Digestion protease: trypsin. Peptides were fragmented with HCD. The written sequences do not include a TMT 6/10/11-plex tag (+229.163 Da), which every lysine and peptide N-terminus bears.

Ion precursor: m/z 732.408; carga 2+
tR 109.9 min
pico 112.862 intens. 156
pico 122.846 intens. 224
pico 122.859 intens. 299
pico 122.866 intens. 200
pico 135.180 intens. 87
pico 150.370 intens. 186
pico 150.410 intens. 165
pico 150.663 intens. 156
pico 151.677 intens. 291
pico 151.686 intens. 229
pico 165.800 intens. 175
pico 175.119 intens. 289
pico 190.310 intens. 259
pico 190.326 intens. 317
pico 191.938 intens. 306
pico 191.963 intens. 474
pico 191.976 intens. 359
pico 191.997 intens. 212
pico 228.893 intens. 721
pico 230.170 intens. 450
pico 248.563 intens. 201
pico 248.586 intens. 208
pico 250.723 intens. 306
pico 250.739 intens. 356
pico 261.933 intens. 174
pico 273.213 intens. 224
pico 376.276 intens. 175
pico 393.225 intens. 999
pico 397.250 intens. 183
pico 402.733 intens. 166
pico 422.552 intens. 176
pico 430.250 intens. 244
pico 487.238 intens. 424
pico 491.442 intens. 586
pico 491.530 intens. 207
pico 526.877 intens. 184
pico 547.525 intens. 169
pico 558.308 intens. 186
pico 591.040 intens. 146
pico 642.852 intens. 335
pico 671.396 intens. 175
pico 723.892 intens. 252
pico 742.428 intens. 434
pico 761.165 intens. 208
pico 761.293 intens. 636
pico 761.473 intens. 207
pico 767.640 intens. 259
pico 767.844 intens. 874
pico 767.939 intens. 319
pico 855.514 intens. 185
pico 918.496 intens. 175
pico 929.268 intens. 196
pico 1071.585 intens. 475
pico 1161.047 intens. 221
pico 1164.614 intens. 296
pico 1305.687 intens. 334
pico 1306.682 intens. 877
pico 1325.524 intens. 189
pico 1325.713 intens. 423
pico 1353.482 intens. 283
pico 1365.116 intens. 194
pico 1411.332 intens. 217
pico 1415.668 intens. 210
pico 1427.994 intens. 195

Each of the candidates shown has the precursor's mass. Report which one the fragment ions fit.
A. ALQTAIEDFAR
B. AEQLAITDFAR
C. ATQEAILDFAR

Final answer: B, AEQLAITDFAR. Counting the matched b and y ions gives 3 for A, 8 for B and 3 for C.

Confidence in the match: 99%
Identified fragments:
m/z 175.119: y1
m/z 230.170: whole tag
m/z 273.213: a1
m/z 393.225: y3
m/z 430.250: b2
m/z 558.308: b3
m/z 671.396: b4
m/z 723.892: precursor-NH3(2+)
m/z 742.428: b5
m/z 855.514: b6
m/z 1071.585: b8